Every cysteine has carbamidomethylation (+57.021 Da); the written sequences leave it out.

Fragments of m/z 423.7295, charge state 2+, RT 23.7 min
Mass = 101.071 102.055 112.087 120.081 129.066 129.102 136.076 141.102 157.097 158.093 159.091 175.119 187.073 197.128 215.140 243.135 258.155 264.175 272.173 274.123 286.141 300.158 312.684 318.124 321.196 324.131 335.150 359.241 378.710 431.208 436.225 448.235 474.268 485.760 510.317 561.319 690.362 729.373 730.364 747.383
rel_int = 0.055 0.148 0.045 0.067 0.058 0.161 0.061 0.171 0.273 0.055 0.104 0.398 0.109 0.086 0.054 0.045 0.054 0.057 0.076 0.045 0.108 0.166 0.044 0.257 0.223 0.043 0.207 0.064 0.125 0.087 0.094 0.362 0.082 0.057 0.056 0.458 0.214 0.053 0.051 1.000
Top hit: VGELLCR
Estimated confidence: almost certain, 99%
Elemental formula: C35H63N11O11S; Theoretical neutral mass: 845.4429 Da; Bonds covered: 6 of 6; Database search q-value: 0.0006; Source protein: Trk system potassium uptake protein TrkA (trkA, D5RB08); Protein positions: 11-17; Taxon: Fusobacterium nucleatum; Measured neutral mass: 845.444 Da; Residues whose order the peaks leave open: none
Peak assignments:
175.119 y(1)+
335.150 y(2)+
448.235 y(3)+
561.319 y(4)+
690.362 y(5)+
747.383 y(6)+
157.097 b(2)+
286.141 b(3)+
158.093 y(1)-NH3+
318.124 y(2)-NH3+
431.208 y(3)-NH3+
729.373 y(6)-H2O+
730.364 y(6)-NH3+
129.102 a(2)+
187.073 int GE
215.140 int EL-CO
243.135 int EL
274.123 int LC
300.158 int GEL
102.055 Imm-E
112.087 Imm-R-NH3

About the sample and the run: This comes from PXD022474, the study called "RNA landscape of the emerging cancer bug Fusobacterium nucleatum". Sample species: Fusobacterium nucleatum subsp. nucleatum ATCC 23726. Proteins were digested with trypsin. Spectra were acquired by HCD fragmentation; the instrument was Orbitrap Fusion.